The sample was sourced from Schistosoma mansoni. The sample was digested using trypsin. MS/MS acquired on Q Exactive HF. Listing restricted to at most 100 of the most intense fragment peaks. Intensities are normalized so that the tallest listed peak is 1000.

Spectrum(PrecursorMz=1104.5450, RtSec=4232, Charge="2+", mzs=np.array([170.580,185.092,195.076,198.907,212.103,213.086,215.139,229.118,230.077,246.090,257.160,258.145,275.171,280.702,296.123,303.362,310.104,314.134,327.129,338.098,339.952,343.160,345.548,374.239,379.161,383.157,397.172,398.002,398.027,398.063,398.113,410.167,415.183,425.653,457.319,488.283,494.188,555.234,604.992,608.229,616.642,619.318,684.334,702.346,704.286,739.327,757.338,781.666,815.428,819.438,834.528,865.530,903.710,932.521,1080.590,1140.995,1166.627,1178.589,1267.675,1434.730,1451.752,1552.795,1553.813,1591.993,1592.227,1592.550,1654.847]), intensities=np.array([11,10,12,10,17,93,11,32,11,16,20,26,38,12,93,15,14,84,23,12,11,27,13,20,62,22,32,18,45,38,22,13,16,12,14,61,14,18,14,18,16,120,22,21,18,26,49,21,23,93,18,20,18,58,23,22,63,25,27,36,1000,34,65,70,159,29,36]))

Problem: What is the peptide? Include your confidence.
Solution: IDNPDTTPSTSFLSIMNVQK
Conf.: almost certain, 99%

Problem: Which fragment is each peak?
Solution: 275.171 [y2], 374.239 [y3], 488.283 [y4], 619.318 [y5], 819.438 [y7], 932.521 [y8], 1166.627 [y10], 1267.675 [y11], 1451.752 [y13], 1552.795 [y14], 229.118 [b2], 343.160 [b3], 555.234 [b5], 757.338 [b7], 257.160 [y2-18], 258.145 [y2-17], 1434.730 [y13-17], 739.327 [b7-18], 185.092 [int(PS)], 212.103 [int(NP)], 213.086 [int(PD)], 230.077 [int(DN)], 246.090 [int(MN)], 296.123 [int(PDT-18)], 314.134 [int(PDT)], 327.129 [int(DNP)], 415.183 [int(PDTT)]

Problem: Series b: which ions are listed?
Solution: b2, b3, b5 and b7.